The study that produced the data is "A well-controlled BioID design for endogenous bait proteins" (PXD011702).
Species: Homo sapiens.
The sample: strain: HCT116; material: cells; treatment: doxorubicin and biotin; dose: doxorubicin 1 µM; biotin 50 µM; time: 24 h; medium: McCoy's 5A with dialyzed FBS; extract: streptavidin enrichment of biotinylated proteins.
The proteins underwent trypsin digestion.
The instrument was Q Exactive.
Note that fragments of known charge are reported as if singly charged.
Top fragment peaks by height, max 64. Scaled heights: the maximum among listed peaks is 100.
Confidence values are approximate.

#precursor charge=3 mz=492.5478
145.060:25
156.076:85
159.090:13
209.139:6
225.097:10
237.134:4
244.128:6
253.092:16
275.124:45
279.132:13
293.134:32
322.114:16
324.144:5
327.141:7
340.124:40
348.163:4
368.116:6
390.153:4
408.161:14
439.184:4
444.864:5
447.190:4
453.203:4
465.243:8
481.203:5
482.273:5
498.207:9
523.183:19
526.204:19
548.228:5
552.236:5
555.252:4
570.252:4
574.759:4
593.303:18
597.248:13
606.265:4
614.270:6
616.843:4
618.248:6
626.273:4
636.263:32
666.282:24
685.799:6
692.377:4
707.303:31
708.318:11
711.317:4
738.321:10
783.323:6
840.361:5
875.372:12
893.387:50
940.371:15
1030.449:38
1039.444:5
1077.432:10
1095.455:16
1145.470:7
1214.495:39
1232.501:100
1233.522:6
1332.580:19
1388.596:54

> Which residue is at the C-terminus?
H (histidine).

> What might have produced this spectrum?
- SGVSDHWALDDHH	0.99

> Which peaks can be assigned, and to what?
b2: 145.060
y1: 156.076
imm W: 159.090
b3: 244.128
y4-H2O 2+: 253.092
y2-H2O: 275.124
y2: 293.134
int. SDH-H2O: 322.114
int. HW: 324.144
int. SDH: 340.124
int. DDH: 368.116
y3-H2O: 390.153
y3: 408.161
int. LDDH: 481.203
y4: 523.183
int. SDHW: 526.204
y5: 636.263
y11 2+: 666.282
y12-H2O 2+: 685.799
y6: 707.303
b8: 840.361
y7-H2O: 875.372
y7: 893.387
y8: 1030.449
y9: 1145.470
y10-H2O: 1214.495
y10: 1232.501
y12: 1388.596

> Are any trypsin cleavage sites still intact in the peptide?
None were missed.

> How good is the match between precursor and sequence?
With a calculated m/z of 492.5481, the error comes to -0.7 ppm.

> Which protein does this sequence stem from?
Methylcrotonoyl-CoA carboxylase beta chain, mitochondrial (MCCC2, Q9HCC0), residues 270 to 282.

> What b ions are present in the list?
b2, b3 and b8.